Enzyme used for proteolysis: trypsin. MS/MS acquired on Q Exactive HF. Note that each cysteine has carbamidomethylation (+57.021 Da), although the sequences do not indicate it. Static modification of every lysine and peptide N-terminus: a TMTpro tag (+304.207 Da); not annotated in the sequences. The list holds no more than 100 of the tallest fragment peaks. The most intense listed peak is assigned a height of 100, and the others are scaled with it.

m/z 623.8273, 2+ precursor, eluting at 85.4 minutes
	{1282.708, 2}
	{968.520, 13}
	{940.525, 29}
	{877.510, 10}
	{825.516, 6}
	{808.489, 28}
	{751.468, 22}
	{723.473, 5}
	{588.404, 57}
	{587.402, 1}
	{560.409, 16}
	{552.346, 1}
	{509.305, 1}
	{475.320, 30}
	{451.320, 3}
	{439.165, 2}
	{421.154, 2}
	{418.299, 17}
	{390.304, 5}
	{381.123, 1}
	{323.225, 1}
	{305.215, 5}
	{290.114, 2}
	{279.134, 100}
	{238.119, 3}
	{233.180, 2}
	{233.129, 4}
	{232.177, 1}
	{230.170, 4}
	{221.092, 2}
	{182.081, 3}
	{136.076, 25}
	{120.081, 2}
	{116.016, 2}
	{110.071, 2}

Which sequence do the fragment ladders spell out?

In neutral form, the 2+ precursor at m/z 623.8273 has a mass of 1245.640 Da.

y series read C-terminus first; origin at water plus a proton (19.018):
y1 182.081: +163.063 = Y
y2 279.134: +97.053 = P
y3 439.165: +160.031 = C(+57.02)
Beyond the last y ion, up to the whole peptide (MH+): 807.48 = an open gap

From the N-terminus, the b series, with one proton (1.007) as its origin:
b1 418.299: +417.292 = L/I with the terminal +304.21
b2 475.320: +57.021 = G
b3 588.404: +113.084 = L/I
b4 751.468: +163.064 = Y
b5 808.489: +57.021 = G
b6 968.520: +160.031 = C(+57.02)
The whole peptide (MH+ - H2O) lies 260.12 above the last b ion, matching a gap consistent with L/I + M(+15.99), or P + Y

The matched peptide reads LGIYGCPY and has a calculated mass of 1245.639 Da. Caveat: nothing in these steps tells L from I.

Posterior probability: 0.99
What each peak is: y2 at 279.134, b3 at 588.404, b2 at 475.320, a6 at 940.525, b5 at 808.489, imm. Y at 136.076, b4 at 751.468, b1 at 418.299, a3 at 560.409, b6 at 968.520, a4 at 723.473, a1 at 390.304, tag ion at 305.215, y1 at 182.081, int. YG at 221.092, y3 at 439.165, y3-H2O at 421.154, int. YGC at 381.123